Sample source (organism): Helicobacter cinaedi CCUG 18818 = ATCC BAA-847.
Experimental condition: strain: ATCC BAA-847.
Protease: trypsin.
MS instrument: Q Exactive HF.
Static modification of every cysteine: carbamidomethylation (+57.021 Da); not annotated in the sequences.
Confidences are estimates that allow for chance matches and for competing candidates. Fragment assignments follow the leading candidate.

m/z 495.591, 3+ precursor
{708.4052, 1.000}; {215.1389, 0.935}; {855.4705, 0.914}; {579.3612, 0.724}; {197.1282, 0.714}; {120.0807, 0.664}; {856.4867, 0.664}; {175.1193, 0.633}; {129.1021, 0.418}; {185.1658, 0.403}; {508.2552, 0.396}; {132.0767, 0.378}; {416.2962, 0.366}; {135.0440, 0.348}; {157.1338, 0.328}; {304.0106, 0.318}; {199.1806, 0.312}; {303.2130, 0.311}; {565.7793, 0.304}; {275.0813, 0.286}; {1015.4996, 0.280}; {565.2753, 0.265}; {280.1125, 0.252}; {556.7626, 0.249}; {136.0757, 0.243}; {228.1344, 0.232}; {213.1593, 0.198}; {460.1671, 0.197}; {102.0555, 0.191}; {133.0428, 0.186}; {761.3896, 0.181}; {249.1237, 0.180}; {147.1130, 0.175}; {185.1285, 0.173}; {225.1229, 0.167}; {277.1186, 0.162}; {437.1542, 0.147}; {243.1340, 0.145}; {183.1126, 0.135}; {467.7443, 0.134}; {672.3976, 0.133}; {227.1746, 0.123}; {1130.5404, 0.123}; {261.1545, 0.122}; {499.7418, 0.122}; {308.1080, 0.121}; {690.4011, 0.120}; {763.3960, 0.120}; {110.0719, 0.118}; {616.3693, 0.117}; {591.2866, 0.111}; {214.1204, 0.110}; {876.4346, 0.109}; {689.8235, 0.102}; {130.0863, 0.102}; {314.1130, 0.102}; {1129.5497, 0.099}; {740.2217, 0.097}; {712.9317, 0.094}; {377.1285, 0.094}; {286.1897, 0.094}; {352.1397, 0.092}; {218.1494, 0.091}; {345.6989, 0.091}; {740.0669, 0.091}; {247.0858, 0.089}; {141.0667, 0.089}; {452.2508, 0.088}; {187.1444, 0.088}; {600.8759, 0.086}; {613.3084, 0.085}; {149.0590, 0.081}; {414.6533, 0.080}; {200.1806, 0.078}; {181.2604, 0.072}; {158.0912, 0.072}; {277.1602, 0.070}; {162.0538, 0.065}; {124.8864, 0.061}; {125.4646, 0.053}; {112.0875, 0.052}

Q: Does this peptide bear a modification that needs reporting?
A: No, there is none to report.

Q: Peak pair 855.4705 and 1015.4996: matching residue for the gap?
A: A difference of 160.0291 is observed; it matches cysteine (C) with carbamidomethylation, residue mass 160.0306.

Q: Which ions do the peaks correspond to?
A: 102.0555 a1 | 112.0875 immonium R-17 | 120.0807 immonium F | 133.0428 immonium C(cam) | 136.0757 immonium Y | 158.0912 y1-17 | 175.1193 y1 | 199.1806 int(LL-28) | 215.1389 a2 | 225.1229 b2-18 | 227.1746 int(LL) | 228.1344 int(LN) | 243.1340 b2 | 247.0858 int(NC-28) | 249.1237 int(FE-28) | 275.0813 int(NC) | 277.1186 int(FE) | 280.1125 int(CF-28) | 286.1897 y2-17 | 303.2130 y2 | 308.1080 int(CF) | 345.6989 y5-18^2 | 416.2962 y3 | 452.2508 b4-18 | 499.7418 y7-17^2 | 508.2552 y7^2 | 556.7626 y8-17^2 | 565.2753 y8^2 | 565.7793 y8^2 13C | 579.3612 y4 | 613.3084 y9-17^2 | 690.4011 y5-18 | 708.4052 y5 | 855.4705 y6 | 1015.4996 y7 | 1129.5497 y8

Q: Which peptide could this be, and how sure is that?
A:
  ELLNCFEYIKR - 99%